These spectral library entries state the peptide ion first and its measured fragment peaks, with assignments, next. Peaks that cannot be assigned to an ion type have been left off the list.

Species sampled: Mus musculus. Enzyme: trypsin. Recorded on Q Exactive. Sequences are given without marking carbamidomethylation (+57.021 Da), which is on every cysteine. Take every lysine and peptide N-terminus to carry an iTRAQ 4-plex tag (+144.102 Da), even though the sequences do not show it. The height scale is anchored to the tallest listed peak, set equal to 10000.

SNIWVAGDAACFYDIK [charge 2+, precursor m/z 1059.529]
ion 120.0810: 1064 <imm. F>
ion 133.0420: 547 <imm. C(cam)>
ion 136.0750: 952 <imm. Y>
ion 145.1090: 1158 <intact tag>
ion 232.1410: 1169 <b(1)>
ion 291.2150: 6050 <y(1)>
ion 318.1890: 728 <a(2)>
ion 328.1720: 975 <b(2)-H2O>
ion 346.1840: 10000 <b(2)>
ion 404.2990: 8442 <y(2)>
ion 431.2730: 7241 <a(3)>
ion 459.2670: 8071 <b(3)>
ion 519.3260: 2106 <y(3)>
ion 617.3490: 1294 <a(4)>
ion 645.3480: 2062 <b(4)>
ion 682.3910: 1151 <y(4)>
ion 744.4170: 1288 <b(5)>
ion 829.4590: 1080 <y(5)>
Confidence: confident, 99%

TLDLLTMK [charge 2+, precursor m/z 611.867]
ion 145.1080: 3453 <intact tag>
ion 218.1620: 1260 <a(1)>
ion 246.1570: 3022 <b(1)>
ion 291.2150: 10000 <y(1)>
ion 342.2020: 561 <internal LDL>
ion 359.2410: 1019 <b(2)>
ion 422.2560: 2585 <y(2)>
ion 474.2680: 5532 <b(3)>
ion 523.3040: 3450 <y(3)>
ion 587.3530: 1917 <b(4)>
ion 636.3880: 1869 <y(4)>
ion 700.4390: 683 <b(5)>
ion 749.4720: 1869 <y(5)>
ion 864.5010: 1065 <y(6)>
ion 977.5840: 935 <y(7)>
Confidence: confident, 99%

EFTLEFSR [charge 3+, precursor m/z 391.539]
ion 102.0550: 1995 <imm. E>
ion 112.0870: 825 <imm. R-NH3>
ion 120.0810: 6605 <imm. F>
ion 145.1090: 2380 <intact tag>
ion 158.0930: 3567 <y(1)-NH3>
ion 175.1190: 10000 <y(1)>
ion 207.1130: 764 <internal FS-CO>
ion 231.1130: 1246 <internal FT-H2O>
ion 235.1080: 469 <internal FS>
ion 243.1340: 342 <internal LE>
ion 245.1240: 2726 <y(2)-NH3>
ion 246.1560: 2569 <a(1)>
ion 249.1230: 1303 <internal FT>
ion 262.1520: 3401 <y(2)>
ion 274.1520: 4935 <b(1)>
ion 393.2250: 751 <a(2)>
ion 409.2190: 5650 <y(3)>
ion 421.2210: 2488 <b(2)>
ion 494.2740: 679 <a(3)>
ion 504.2590: 5508 <b(3)-H2O>
ion 520.2520: 2580 <y(4)-H2O>
ion 522.2690: 1694 <b(3)>
ion 538.2620: 3484 <y(4)>
ion 635.3500: 383 <b(4)>
ion 651.3490: 475 <y(5)>
Confidence: confident, 99%

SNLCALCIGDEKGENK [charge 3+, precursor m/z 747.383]
ion 133.0430: 4491 <imm. C(cam)>
ion 145.1090: 10000 <intact tag>
ion 200.1390: 1227 <internal NL-CO>
ion 204.0800: 1844 <internal CA-CO>
ion 204.1460: 2254 <a(1)>
ion 228.1340: 1463 <internal NL>
ion 232.0750: 3119 <internal CA>
ion 232.1410: 4703 <b(1)>
ion 246.1260: 2376 <internal LC-CO>
ion 274.1220: 2282 <internal LC>
ion 291.2150: 8267 <y(1)>
ion 318.1900: 1499 <a(2)>
ion 345.1580: 4392 <internal LCA>
ion 346.1840: 7547 <b(2)>
ion 388.1640: 1010 <internal NLC>
ion 388.2300: 2014 <y(2)-NH3>
ion 402.2450: 2202 <internal EK>
ion 405.2590: 4197 <y(2)>
ion 431.2730: 8281 <a(3)>
ion 432.2620: 3553 <y(5)²⁺>
ion 459.2680: 9127 <b(3)>
ion 487.7790: 3299 <y(6)-H2O²⁺>
ion 496.7840: 7813 <y(6)²⁺>
ion 582.8060: 3166 <y(8)²⁺>
ion 591.3210: 7925 <y(4)>
ion 619.2970: 6049 <b(4)>
ion 639.3490: 2291 <y(9)²⁺>
ion 662.3410: 1418 <a(5)>
ion 690.3350: 7903 <b(5)>
ion 719.3660: 2358 <y(10)²⁺>
ion 775.9060: 1193 <y(11)²⁺>
ion 803.4190: 4010 <b(6)>
ion 811.4250: 1656 <y(12)²⁺>
ion 863.5180: 2894 <y(5)>
ion 891.4410: 3290 <y(13)²⁺>
ion 974.5490: 1683 <y(6)-H2O>
ion 992.5610: 3837 <y(6)>
ion 1107.5861: 1203 <y(7)>
ion 1164.6100: 8200 <y(8)>
ion 1277.6940: 3054 <y(9)>
ion 1437.7230: 2378 <y(10)>
Confidence: confident, 99%

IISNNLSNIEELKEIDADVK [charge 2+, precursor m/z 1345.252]
ion 145.1090: 5630 <intact tag>
ion 202.0820: 438 <internal SN>
ion 229.0920: 377 <internal NN>
ion 230.1980: 2098 <a(1)>
ion 258.1930: 5527 <b(1)>
ion 291.2140: 5537 <y(1)>
ion 316.1240: 397 <internal SNN>
ion 371.2770: 3096 <b(2)>
ion 390.2830: 10000 <y(2)>
ion 402.2470: 380 <internal KE>
ion 429.2090: 645 <internal ISNN>
ion 430.3150: 415 <a(3)>
ion 440.2980: 1589 <b(3)-H2O>
ion 458.3090: 1595 <b(3)>
ion 505.3090: 1057 <y(3)>
ion 515.3310: 640 <internal ELK>
ion 544.3590: 328 <a(4)>
ion 554.3410: 1093 <b(4)-H2O>
ion 572.3510: 2482 <b(4)>
ion 576.3470: 3342 <y(4)>
ion 630.3580: 695 <internal KEID>
ion 644.3740: 825 <internal EELK>
ion 658.4000: 967 <a(5)>
ion 669.3710: 699 <b(5)-NH3>
ion 686.3950: 4934 <b(5)>
ion 691.3750: 1533 <y(5)>
ion 771.4870: 629 <a(6)>
ion 782.4570: 435 <b(6)-NH3>
ion 799.4800: 2430 <b(6)>
ion 804.4550: 873 <y(6)>
ion 868.4970: 533 <b(7)-H2O>
ion 869.4910: 621 <b(7)-NH3>
ion 886.5070: 1139 <b(7)>
ion 915.4920: 431 <y(7)-H2O>
ion 933.5010: 1102 <y(7)>
ion 982.5420: 514 <b(8)-H2O>
ion 983.5310: 809 <b(8)-NH3>
ion 1000.5520: 1235 <b(8)>
ion 1113.6320: 704 <b(9)>
ion 1205.6940: 835 <y(8)>
ion 1318.7750: 437 <y(9)>
ion 1371.7310: 320 <b(11)>
Confidence: confident, 99%

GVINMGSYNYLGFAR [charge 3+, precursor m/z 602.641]
ion 104.0530: 1052 <imm. M>
ion 120.0810: 4070 <imm. F>
ion 136.0760: 10000 <imm. Y>
ion 145.1080: 1942 <intact tag>
ion 158.0920: 964 <y(1)-NH3>
ion 175.1190: 5215 <y(1)>
ion 229.1290: 900 <y(2)-NH3>
ion 246.1560: 767 <y(2)>
ion 250.1180: 693 <internal YN-CO>
ion 273.2050: 925 <a(2)>
ion 278.1130: 1104 <internal YN>
ion 301.1990: 2578 <b(2)>
ion 386.2890: 719 <a(3)>
ion 414.2830: 2715 <b(3)>
ion 448.2170: 687 <internal NYLG>
ion 450.2460: 5576 <y(4)>
ion 528.3260: 7344 <b(4)>
ion 563.3300: 3708 <y(5)>
ion 659.3670: 1646 <b(5)>
ion 716.3890: 1522 <b(6)>
ion 726.3930: 2380 <y(6)>
ion 785.4100: 2262 <b(7)-H2O>
ion 803.4220: 1256 <b(7)>
ion 823.4100: 710 <y(7)-NH3>
ion 840.4370: 2500 <y(7)>
ion 1003.4990: 824 <y(8)>
ion 1080.5280: 727 <b(9)>
Confidence: confident, 99%